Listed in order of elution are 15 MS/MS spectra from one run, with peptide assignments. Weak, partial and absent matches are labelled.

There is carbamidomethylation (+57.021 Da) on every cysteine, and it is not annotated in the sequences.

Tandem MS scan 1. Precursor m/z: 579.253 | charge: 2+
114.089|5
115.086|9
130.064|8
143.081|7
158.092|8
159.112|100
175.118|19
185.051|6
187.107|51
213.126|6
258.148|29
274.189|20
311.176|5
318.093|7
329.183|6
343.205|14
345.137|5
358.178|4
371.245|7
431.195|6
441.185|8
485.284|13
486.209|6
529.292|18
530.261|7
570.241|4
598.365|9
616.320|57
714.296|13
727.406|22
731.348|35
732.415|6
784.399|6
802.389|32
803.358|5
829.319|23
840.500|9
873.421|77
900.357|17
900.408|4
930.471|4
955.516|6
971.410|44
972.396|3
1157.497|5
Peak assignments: 175.118 = y1 +R | 274.189 = y2 +V | 441.185 = y3 +S[Phospho] | 714.296 = y5 +SW | 829.319 = y6 +D | 900.357 = y7 +A | 971.410 = y8 +A | 486.209 = y8 2+ | 187.107 = b2 +SV | 258.148 = b3 +A | 329.183 = b4 +A | 158.092 = y1-NH3 | 343.205 = y3-H3PO4 | 529.292 = y4-H3PO4 | 616.320 = y5-H3PO4 | 731.348 = y6-H3PO4 | 802.389 = y7-H3PO4 | 873.421 = y8-H3PO4 | 311.176 = b4-H2O | 159.112 = a2 | 530.261 = precursor-H3PO4 2+ | 570.241 = precursor-H2O 2+ | 1157.497 = precursor | 115.086 = internal AA-CO | 143.081 = internal AA | 345.137 = internal AADS
Best match: SVAADSWS[Phospho]VR, probability 0.99
Matched intensity: 82% | Bonds covered: 7 of 9 | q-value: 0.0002 | Neutral mass: 1156.491 Da | Residues whose order the peaks leave open: S1-V2, S6-W7

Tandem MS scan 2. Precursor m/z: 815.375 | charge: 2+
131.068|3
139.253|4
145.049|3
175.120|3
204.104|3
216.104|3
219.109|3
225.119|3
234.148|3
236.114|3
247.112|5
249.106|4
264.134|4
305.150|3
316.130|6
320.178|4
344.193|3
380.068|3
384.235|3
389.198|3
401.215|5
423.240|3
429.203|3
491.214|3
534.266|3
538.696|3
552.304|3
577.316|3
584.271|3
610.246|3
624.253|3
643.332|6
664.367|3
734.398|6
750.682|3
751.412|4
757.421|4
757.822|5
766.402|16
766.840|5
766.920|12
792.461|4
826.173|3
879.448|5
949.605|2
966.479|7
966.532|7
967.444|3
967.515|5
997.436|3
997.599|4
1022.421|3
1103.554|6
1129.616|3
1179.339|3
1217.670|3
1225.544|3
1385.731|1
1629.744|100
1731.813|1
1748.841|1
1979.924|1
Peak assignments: 175.120 = y1 +R | 423.240 = y3 +FT | 664.367 = y5 +QI | 1103.554 = y9 | 247.112 = b2 +M[Oxidation]V | 643.332 = y11-H3PO4 2+ | 316.130 = b3-H3PO4 | 766.402 = precursor-H3PO4 2+ | 1629.744 = precursor
Best match: M[Oxidation]VS[Phospho]IHSSQQIFTR, probability 0.90
Matched intensity: 47% | Bonds covered: 5 of 12 | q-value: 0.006 | Neutral mass: 1628.735 Da | Residues whose order the peaks leave open: M1-V2, S3-I4, H5-Q8, Q9-I10, F11-T12

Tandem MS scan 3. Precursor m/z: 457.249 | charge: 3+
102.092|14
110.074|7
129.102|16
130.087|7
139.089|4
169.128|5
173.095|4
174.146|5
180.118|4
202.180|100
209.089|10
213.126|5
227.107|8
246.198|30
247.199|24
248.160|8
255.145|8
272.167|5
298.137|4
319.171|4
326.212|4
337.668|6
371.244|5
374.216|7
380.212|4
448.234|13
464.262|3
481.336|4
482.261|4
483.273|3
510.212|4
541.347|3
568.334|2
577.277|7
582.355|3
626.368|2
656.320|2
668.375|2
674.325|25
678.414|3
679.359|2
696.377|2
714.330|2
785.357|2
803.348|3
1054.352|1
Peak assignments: 248.160 = y2 +TK | 448.234 = y4 +AE | 577.277 = y5 +E | 674.325 = y6 +P | 337.668 = y6 2+ | 371.244 = b3 +NKK | 129.102 = y1-H2O | 130.087 = y1-NH3 | 656.320 = y6-H2O | 785.357 = y7-H2O | 679.359 = b6-NH3
Best match: NKKPVEPEAETK, probability 0.90
Matched intensity: 24% | Bonds covered: 5 of 11 | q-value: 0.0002 | Neutral mass: 1368.725 Da | Residues whose order the peaks leave open: N1-K3, P4-E6, A9-E10, T11-K12

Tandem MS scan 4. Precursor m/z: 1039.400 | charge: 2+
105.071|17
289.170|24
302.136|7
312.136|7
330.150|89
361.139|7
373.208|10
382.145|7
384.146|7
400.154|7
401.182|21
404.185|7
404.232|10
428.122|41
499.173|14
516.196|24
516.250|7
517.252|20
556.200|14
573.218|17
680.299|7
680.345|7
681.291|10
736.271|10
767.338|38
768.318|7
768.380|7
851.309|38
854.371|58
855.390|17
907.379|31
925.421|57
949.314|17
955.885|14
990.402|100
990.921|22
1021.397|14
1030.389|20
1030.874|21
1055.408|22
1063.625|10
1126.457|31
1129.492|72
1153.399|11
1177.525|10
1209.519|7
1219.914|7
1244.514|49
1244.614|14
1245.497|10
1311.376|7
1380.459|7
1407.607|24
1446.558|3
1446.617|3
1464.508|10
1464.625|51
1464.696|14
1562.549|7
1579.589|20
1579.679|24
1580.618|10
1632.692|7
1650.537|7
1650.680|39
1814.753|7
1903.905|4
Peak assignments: 517.252 = y5 | 680.299 = y6 +Y | 767.338 = y7 +S | 854.371 = y8 +S | 925.421 = y9 +A | 1129.492 = y11 +GF | 1244.514 = y12 +D | 1407.607 = y13 +Y | 1464.625 = y14 +G | 1650.680 = y16 +AD | 907.379 = y17 2+ +Y | 955.885 = y18 2+ +P | 428.122 = b3 +S[Phospho]PY | 949.314 = b8 | 1153.399 = b10 +GF | 1446.617 = y14-H2O | 1632.692 = y16-H2O | 330.150 = b3-H3PO4 | 401.182 = b4-H3PO4 | 851.309 = b8-H3PO4 | 1055.408 = b10-H3PO4 | 1126.457 = b11-H3PO4 | 1380.459 = b13-H2O | 990.402 = precursor-H3PO4 2+ | 1030.389 = precursor-H2O 2+ | 1030.874 = precursor-NH3 2+
Best match: S[Phospho]PYADGYDGFASSYNNGGR, probability 0.99
Matched intensity: 66% | Bonds covered: 12 of 18 | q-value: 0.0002 | Neutral mass: 2076.785 Da | Residues whose order the peaks leave open: A4-D5, G9-F10, N15-R19

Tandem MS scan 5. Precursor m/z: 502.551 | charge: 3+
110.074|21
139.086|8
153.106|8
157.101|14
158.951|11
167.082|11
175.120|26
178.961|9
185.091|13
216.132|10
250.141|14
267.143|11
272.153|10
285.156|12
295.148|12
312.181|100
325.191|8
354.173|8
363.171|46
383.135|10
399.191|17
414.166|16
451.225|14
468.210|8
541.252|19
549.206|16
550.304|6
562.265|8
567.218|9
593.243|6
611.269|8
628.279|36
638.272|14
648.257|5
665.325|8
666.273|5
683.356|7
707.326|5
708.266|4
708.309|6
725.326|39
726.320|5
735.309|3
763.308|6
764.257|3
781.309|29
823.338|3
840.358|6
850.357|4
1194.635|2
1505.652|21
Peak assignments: 175.120 = y1 +R | 312.181 = y2 +H | 541.252 = y4 +ND | 628.279 = y5 +S | 725.326 = y6 +P | 363.171 = y6 2+ | 840.358 = y7 +D | 562.265 = y10 2+ +PSV | 216.132 = b2 +KS | 383.135 = b3 +S[Phospho] | 567.218 = b5 +PS | 666.273 = b6 +V | 781.309 = b7 +D | 295.148 = y2-NH3 | 707.326 = y6-H2O | 708.309 = y6-NH3 | 823.338 = y7-NH3 | 285.156 = b3-H3PO4 | 549.206 = b5-H2O | 763.308 = b7-H2O | 167.082 = internal PS-H2O | 185.091 = internal PS | 110.074 = imm H
Best match: KSS[Phospho]PSVDPSNDHR, probability 0.85; or KS[Phospho]SPSVDPSNDHR, probability 0.10
Matched intensity: 64% | Bonds covered: 9 of 12 | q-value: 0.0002 | Neutral mass: 1504.631 Da | Residues whose order the peaks leave open: K1-S2, P4-S5, N10-D11

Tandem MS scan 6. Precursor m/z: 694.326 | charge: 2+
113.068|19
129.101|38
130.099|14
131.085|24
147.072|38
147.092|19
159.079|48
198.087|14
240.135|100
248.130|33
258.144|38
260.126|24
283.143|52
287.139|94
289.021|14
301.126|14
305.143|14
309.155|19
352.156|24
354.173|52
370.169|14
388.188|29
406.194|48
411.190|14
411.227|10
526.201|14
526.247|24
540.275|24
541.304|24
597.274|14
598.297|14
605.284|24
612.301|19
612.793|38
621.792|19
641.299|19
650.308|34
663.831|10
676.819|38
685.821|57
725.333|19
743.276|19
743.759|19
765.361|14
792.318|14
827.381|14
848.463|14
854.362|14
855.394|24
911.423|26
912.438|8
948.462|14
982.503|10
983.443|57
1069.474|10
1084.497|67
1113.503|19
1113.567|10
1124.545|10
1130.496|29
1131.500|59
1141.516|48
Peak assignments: 305.143 = y4 | 406.194 = y5 +T | 605.284 = y8 +AGA | 1130.496 = y14 | 258.144 = b2 +KE | 540.275 = b5 +PGQ | 911.423 = b10 | 287.139 = y4-H2O | 388.188 = y5-H2O | 1113.503 = y14-NH3 | 240.135 = b2-H2O | 765.361 = b8-H2O | 641.299 = b15-NH3 2+ | 685.821 = precursor-NH3 2+ | 354.173 = internal PGQA
Best match: KEPGQAGDAGATGTGA, probability 0.90
Matched intensity: 35% | Bonds covered: 6 of 15 | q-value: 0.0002 | Neutral mass: 1386.637 Da | Residues whose order the peaks leave open: K1-E2, P3-Q5, A6-D8, A9-G10, G13-A16

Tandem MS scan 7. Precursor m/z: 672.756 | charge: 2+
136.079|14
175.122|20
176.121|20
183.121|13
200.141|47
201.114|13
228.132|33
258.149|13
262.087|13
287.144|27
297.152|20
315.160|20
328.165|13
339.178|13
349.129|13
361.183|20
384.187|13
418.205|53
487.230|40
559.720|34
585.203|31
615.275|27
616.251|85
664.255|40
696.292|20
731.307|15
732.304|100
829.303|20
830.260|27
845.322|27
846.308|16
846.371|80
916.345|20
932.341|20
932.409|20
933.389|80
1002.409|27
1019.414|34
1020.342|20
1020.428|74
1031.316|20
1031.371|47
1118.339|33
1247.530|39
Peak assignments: 361.183 = y3 +GER | 418.205 = y4 +G | 585.203 = y5 +S[Phospho] | 228.132 = b3 +GGL | 487.230 = y5-H3PO4 | 1019.414 = y10-H3PO4 | 297.152 = b4-H2O | 384.187 = b5-H2O | 200.141 = a3
Best match: GGLSSNDES[Phospho]GGER, probability 0.98
Matched intensity: 21% | Bonds covered: 4 of 12 | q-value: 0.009 | Neutral mass: 1343.497 Da | Residues whose order the peaks leave open: G1-L3, S4-E8, G11-R13

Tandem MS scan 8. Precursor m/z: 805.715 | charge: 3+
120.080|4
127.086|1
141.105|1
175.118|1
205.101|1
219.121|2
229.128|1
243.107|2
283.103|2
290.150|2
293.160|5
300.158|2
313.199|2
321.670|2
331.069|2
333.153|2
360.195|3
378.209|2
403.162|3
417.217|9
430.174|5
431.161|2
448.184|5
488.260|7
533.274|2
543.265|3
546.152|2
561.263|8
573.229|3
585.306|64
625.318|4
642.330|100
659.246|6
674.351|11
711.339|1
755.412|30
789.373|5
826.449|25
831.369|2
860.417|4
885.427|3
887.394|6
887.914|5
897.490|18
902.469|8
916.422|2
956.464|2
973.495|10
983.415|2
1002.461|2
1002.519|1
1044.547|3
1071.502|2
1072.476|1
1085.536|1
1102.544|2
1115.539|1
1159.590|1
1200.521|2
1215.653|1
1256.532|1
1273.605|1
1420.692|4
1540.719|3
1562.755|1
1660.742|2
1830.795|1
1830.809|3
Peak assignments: 175.118 = y1 +R | 360.195 = y4 +GGA | 417.217 = y5 +G | 488.260 = y6 +A | 585.306 = y7 +P | 293.160 = y7 2+ | 642.330 = y8 +G | 321.670 = y8 2+ | 755.412 = y9 +L | 378.209 = y9 2+ | 826.449 = y10 +A | 897.490 = y11 +A | 1044.547 = y12 +F | 331.069 = b2 +S[Phospho]Y | 546.152 = b4 +TN | 659.246 = b5 +L | 1200.521 = b10 | 1660.742 = b15 | 1830.809 = b17 +LG | 229.128 = y2-NH3 | 448.184 = b4-H3PO4 | 561.263 = b5-H3PO4 | 674.351 = b6-H3PO4 | 789.373 = b7-H3PO4 | 902.469 = b8-H3PO4 | 983.415 = b8-NH3 | 973.495 = b9-H3PO4 | 1102.544 = b10-H3PO4 | 1273.605 = b12-H3PO4 | 1420.692 = b13-H3PO4 | 1562.755 = b15-H3PO4 | 243.107 = internal AGGG | 290.150 = internal FAA | 333.153 = internal NFA | 120.080 = imm F
Best match: S[Phospho]YTNLLDLAEGNFAALGPAGGGAR, probability 0.90; or SYT[Phospho]NLLDLAEGNFAALGPAGGGAR, probability 0.05
Matched intensity: 83% | Bonds covered: 14 of 23 | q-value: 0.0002 | Neutral mass: 2414.123 Da | Residues whose order the peaks leave open: S1-Y2, T3-N4, L6-E10, G11-N12, G21-A23

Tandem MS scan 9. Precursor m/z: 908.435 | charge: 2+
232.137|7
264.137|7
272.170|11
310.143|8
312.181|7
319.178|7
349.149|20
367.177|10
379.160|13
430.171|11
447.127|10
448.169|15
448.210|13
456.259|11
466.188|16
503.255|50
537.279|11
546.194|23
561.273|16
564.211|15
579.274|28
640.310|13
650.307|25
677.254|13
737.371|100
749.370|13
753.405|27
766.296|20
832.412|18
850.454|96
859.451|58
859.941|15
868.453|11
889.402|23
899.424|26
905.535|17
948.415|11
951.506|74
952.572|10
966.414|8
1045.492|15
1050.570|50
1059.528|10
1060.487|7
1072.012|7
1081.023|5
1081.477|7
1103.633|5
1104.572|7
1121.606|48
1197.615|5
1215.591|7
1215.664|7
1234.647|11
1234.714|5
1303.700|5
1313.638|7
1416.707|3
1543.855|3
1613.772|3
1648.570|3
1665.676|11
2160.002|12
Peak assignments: 232.137 = y2 +GR | 319.178 = y3 +S | 503.255 = y5 +PS | 640.310 = y6 +H | 737.371 = y7 +P | 850.454 = y8 +L | 951.506 = y9 +T | 1050.570 = y10 +V | 1121.606 = y11 +A | 1234.714 = y12 +L | 753.405 = y15 2+ +PSS | 766.296 = b7 | 966.414 = b9 +VT | 1313.638 = b12 +LPH | 1104.572 = y11-NH3 | 1303.700 = y13-H2O | 310.143 = b3-H3PO4 | 677.254 = b6-H2O | 868.453 = b9-H3PO4 | 948.415 = b9-H2O | 859.451 = precursor-H3PO4 2+ | 899.424 = precursor-H2O 2+
Best match: [Acetyl]-TS[Phospho]PSSLAVTLPHPSSGR, probability 0.90; or [Acetyl]-T[Phospho]SPSSLAVTLPHPSSGR, probability 0.05
Matched intensity: 58% | Bonds covered: 11 of 16 | Neutral mass: 1814.855 Da | Residues whose order the peaks leave open: T1-S2, P3-S5, P13-S14, G16-R17

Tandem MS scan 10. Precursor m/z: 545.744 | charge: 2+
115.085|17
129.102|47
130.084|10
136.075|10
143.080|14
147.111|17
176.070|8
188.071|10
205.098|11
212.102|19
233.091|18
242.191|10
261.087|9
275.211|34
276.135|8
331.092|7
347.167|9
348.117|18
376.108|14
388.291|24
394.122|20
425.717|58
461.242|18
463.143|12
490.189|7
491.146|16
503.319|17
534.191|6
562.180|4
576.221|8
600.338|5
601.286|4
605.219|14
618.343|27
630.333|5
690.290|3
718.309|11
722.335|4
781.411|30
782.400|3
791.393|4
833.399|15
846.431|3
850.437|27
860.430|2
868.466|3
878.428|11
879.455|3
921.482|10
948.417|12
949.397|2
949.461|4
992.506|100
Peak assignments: 147.111 = y1 +K | 275.211 = y2 +K | 388.291 = y3 +I | 503.319 = y4 +D | 618.343 = y5 +D | 781.411 = y6 +Y | 948.417 = y7 +S[Phospho] | 143.080 = b2 +AA | 129.102 = y1-H2O | 130.084 = y1-NH3 | 600.338 = y5-H2O | 850.437 = y7-H3PO4 | 425.717 = y7-H3PO4 2+ | 921.482 = y8-H3PO4 | 461.242 = y8-H3PO4 2+ | 212.102 = b3-H3PO4 | 490.189 = b5-H3PO4 | 605.219 = b6-H3PO4 | 718.309 = b7-H3PO4 | 115.085 = a2 | 394.122 = internal YDD | 136.075 = imm Y
Best match: AAS[Phospho]YDDIKK, probability 0.99
Matched intensity: 57% | Bonds covered: 7 of 8 | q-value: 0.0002 | Neutral mass: 1089.473 Da | Residues whose order the peaks leave open: none

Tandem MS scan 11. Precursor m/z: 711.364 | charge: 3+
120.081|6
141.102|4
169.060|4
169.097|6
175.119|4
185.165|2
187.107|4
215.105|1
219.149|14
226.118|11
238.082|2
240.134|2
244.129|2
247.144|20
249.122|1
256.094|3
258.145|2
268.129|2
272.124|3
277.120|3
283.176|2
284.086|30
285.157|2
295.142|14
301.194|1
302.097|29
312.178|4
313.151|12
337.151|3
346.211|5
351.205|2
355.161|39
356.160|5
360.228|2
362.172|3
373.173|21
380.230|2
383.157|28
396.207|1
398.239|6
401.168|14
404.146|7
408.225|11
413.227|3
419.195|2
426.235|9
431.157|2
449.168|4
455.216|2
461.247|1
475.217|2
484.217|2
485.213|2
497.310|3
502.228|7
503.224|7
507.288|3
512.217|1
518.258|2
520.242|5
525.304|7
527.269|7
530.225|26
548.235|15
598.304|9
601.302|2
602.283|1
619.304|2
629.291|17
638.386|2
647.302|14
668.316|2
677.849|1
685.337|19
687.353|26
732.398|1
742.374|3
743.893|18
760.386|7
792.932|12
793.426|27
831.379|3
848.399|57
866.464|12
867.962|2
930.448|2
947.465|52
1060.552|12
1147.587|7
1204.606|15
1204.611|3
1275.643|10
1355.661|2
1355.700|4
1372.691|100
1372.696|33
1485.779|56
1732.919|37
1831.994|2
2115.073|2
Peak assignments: 175.119 = y1 +R | 312.178 = y2 +H | 413.227 = y3 +T | 527.269 = y4 +N | 598.304 = y5 +A | 685.337 = y6 +S | 848.399 = y7 +Y | 947.465 = y8 +V | 1060.552 = y9 +I | 1147.587 = y10 +S | 1204.606 = y11 +G | 1275.643 = y12 +A | 1372.696 = y13 +P | 1485.779 = y14 +I | 792.932 = y15 2+ +V | 866.464 = y16 2+ +F | 302.097 = b3 +EGD | 401.168 = b4 +V | 548.235 = b5 +F | 647.302 = b6 +V | 760.386 = b7 +I | 668.316 = y6-NH3 | 831.379 = y7-NH3 | 930.448 = y8-NH3 | 1355.661 = y13-NH3 | 677.849 = y13-H2O 2+ | 169.060 = b2-H2O | 284.086 = b3-H2O | 383.157 = b4-H2O | 530.225 = b5-H2O | 629.291 = b6-H2O | 742.374 = b7-H2O | 373.173 = a4 | 520.242 = a5 | 619.304 = a6 | 141.102 = internal PA-CO | 169.097 = internal PA | 187.107 = internal DV-CO | 215.105 = internal DV | 219.149 = internal VF-CO | 226.118 = internal PAG | 240.134 = internal GSI-H2O | 247.144 = internal VF | 258.145 = internal GSI | 272.124 = internal GDV | 313.151 = internal PAGS | 346.211 = internal VFV | 360.228 = internal FVI | 362.172 = internal DVF | 419.195 = internal GDVF | 426.235 = internal PAGSI | 525.304 = internal PAGSIV | 120.081 = imm F
Best match: EGDVFVIPAGSIVYSANTHR, probability 0.99
Matched intensity: 63% | Bonds covered: 17 of 19 | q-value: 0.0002 | Neutral mass: 2131.070 Da | Residues whose order the peaks leave open: E1-D3

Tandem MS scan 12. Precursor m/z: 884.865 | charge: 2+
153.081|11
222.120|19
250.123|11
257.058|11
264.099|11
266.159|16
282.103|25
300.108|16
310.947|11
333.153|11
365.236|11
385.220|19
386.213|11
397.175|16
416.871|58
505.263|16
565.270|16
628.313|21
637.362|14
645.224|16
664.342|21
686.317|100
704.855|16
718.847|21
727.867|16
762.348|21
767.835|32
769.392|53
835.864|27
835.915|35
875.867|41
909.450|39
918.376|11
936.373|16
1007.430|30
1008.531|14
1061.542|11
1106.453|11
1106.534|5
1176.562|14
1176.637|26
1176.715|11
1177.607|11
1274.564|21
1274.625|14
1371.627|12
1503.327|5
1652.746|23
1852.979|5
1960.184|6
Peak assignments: 385.220 = y3 +HTK | 769.392 = y7 | 936.373 = y8 +S[Phospho] | 1007.430 = y9 +A | 1274.564 = y12 +PAV | 1371.627 = y13 +P | 686.317 = y13 2+ | 918.376 = y8-H2O | 909.450 = y9-H3PO4 | 397.175 = b4-H3PO4 | 565.270 = b6-H3PO4 | 645.224 = b6-H2O | 664.342 = b7-H3PO4 | 835.864 = precursor-H3PO4 2+ | 875.867 = precursor-H2O 2+
Best match: [Acetyl]-S[Phospho]STPPAVAS[Phospho]PASEHTK, probability 0.40; or [Acetyl]-SST[Phospho]PPAVAS[Phospho]PASEHTK, probability 0.35; or [Acetyl]-SS[Phospho]TPPAVAS[Phospho]PASEHTK, probability 0.10
Neutral mass: 1767.715 Da

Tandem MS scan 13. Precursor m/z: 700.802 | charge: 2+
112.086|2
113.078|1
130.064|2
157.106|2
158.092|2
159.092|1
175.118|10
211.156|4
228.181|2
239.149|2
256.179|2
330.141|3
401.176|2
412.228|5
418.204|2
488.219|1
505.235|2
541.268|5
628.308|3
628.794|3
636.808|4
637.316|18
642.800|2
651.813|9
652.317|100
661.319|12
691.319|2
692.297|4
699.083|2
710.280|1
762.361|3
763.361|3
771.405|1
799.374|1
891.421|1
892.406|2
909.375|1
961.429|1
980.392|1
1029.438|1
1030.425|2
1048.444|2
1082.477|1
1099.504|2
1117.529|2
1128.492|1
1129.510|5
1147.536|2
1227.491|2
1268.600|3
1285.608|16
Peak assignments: 175.118 = y1 +R | 418.204 = y4 +AGD | 505.235 = y5 +S | 691.319 = y6 +W | 762.361 = y7 +A | 256.179 = b2 +RV | 710.280 = b6 | 158.092 = y1-NH3 | 330.141 = y3-NH3 | 401.176 = y4-NH3 | 488.219 = y5-NH3 | 1227.491 = y11-NH3 | 239.149 = b2-NH3 | 412.228 = b4-H3PO4 | 541.268 = b5-H3PO4 | 1128.492 = b11-H3PO4 | 228.181 = a2 | 651.813 = precursor-H3PO4 2+ | 692.297 = precursor-NH3 2+ | 112.086 = imm R-NH3 | 159.092 = imm W
Best match: RVSS[Phospho]EAWSAGDR, probability 0.60; or RVS[Phospho]SEAWSAGDR, probability 0.35
Neutral mass: 1399.589 Da

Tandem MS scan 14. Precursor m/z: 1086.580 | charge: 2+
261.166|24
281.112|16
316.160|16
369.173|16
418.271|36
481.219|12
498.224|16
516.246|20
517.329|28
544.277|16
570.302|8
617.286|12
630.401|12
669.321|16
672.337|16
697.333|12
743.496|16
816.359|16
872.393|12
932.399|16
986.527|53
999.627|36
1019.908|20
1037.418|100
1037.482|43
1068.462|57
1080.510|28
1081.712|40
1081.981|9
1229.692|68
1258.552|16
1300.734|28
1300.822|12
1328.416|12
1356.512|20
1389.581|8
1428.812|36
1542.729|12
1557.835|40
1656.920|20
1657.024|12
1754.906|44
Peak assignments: 418.271 = y4 | 517.329 = y5 +V | 630.401 = y6 +L | 743.496 = y7 +I | 999.627 = y9 +QQ | 1229.692 = y11 +TE | 1300.734 = y12 +A | 1428.812 = y13 +Q | 1557.835 = y14 +E | 1656.920 = y15 +V | 986.527 = y18 2+ +PAF | 369.173 = b4 | 516.246 = b5 +F | 872.393 = b8 +VEQ | 1542.729 = b14 | 1754.906 = b16 +LV | 498.224 = b5-H2O | 316.160 = internal PAF
Best match: EAPAFVEQATEQQILVTGIK, probability 0.99
Matched intensity: 49% | Bonds covered: 12 of 19 | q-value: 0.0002 | Neutral mass: 2171.145 Da | Residues whose order the peaks leave open: E1-A2, P3-A4, T10-E11, T17-K20

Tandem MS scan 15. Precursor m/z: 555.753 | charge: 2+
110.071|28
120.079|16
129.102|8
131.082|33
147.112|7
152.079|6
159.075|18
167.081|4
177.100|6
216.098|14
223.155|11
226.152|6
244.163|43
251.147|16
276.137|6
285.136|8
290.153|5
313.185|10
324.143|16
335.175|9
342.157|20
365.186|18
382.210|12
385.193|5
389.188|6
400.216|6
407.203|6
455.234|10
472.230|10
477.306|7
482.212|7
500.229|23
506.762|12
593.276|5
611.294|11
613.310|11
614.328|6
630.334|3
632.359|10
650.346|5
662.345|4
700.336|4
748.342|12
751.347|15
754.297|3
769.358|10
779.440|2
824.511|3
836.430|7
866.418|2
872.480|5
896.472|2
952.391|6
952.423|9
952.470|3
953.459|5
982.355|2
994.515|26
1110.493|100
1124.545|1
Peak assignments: 147.112 = y1 +K | 244.163 = y2 +P | 748.342 = y6 | 952.423 = y8 +GF | 159.075 = b2 +SA | 216.098 = b3 +G | 500.229 = b5 +FH | 613.310 = b6 +L | 700.336 = b7 +S | 129.102 = y1-H2O | 226.152 = y2-H2O | 313.185 = y3-H3PO4 | 400.216 = y4-H3PO4 | 593.276 = y5-H2O | 482.212 = b5-H2O | 769.358 = b8-H3PO4 | 385.193 = b8-H3PO4 2+ | 866.418 = b9-H3PO4 | 131.082 = a2 | 472.230 = a5 | 506.762 = precursor-H3PO4 2+ | 1110.493 = precursor | 223.155 = internal HL-CO | 251.147 = internal HL | 285.136 = internal FH | 342.157 = internal GFH | 455.234 = internal GFHL | 110.071 = imm H | 120.079 = imm F
Best match: SAGFHLSS[Phospho]PK, probability 0.99
Matched intensity: 68% | Bonds covered: 8 of 9 | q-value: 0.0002 | Neutral mass: 1109.491 Da | Residues whose order the peaks leave open: S1-A2

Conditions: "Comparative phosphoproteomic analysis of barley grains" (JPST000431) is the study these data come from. Sample details: organism: Hordeum vulgare; material: seed embryo; extract: phosphopeptide enrichment (HAMMOC). The proteins underwent trypsin digestion. Run on TripleTOF 5600.